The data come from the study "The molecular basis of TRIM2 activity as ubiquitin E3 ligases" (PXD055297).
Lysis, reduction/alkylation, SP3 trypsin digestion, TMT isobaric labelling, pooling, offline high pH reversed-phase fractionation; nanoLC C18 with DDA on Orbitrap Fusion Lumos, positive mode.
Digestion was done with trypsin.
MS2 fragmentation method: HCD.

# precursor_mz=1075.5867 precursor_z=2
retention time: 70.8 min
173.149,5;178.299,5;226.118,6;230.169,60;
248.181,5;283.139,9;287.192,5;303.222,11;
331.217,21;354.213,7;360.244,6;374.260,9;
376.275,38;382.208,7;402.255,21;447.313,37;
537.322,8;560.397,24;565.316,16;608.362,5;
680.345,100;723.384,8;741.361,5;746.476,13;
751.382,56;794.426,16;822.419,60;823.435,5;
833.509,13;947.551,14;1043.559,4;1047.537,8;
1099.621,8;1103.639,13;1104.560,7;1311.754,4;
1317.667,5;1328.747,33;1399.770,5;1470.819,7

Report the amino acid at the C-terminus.
Lysine, symbol K.

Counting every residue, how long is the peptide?
A total of 16 residues.

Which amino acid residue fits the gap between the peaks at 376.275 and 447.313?
A gap of 71.038 fits alanine (A), residue mass 71.037.

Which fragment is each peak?
int(PQ) at 226.118; intact tag at 230.169; int(PQG) at 283.139; a1 at 303.222; b1 at 331.217; a2 at 374.260; y1 at 376.275; int(PQGV) at 382.208; b2 at 402.255; y2 at 447.313; a3 at 537.322; y3 at 560.397; b3 at 565.316; b4 at 680.345; a5 at 723.384; y4 at 746.476; b5 at 751.382; a6 at 794.426; b6 at 822.419; y5 at 833.509; y6 at 947.551; b8 at 1047.537; y8 at 1103.639; b9 at 1104.560; b11 at 1317.667; y10 at 1328.747; y12 at 1470.819

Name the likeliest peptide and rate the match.
* [+229.1629]-TAYDAAPQGVNSWLAK[+229.1629], probability 99%

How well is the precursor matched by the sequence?
The calculated m/z comes out at 1075.5860, for an error of +0.7 ppm.

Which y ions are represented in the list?
y1, y2, y3, y4, y5, y6, y8, y10 and y12.